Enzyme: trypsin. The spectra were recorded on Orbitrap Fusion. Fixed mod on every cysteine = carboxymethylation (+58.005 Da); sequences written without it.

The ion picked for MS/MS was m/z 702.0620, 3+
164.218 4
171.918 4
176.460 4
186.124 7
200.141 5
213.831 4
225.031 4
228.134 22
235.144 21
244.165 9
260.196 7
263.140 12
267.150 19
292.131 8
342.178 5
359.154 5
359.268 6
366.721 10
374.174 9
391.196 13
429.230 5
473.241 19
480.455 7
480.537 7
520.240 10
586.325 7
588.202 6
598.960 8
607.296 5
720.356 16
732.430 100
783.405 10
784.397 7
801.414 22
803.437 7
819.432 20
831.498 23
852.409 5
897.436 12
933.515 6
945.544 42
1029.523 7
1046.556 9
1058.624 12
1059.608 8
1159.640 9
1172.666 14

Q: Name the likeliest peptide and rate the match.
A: VYQLDTVINLNVPFEVIK (0.99)

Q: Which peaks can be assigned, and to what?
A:
int. IN-CO	200.141
int. IN	228.134
a2+	235.144
y2+	260.196
b2+	263.140
int. YQ	292.131
int. NLN	342.178
y3+	359.268
y6++	366.721
b3-NH3+	374.174
b3+	391.196
int. VPFE	473.241
int. YQLD	520.240
int. PFEVI	586.325
b6+	720.356
y6+	732.430
b7-H2O+	801.414
b7+	819.432
y7+	831.498
y8+	945.544
b9-NH3+	1029.523
b9+	1046.556
y9+	1058.624
b10+	1159.640
y10+	1172.666

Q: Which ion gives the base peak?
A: m/z 732.430 corresponds to y6+, i.e. the last 6 residues (PFEVIK), charge 1+.

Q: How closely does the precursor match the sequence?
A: Taking 702.0611 as the calculated m/z, the error equals +1.2 ppm.

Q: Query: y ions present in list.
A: y2, y3, y6, y7, y8, y9 and y10.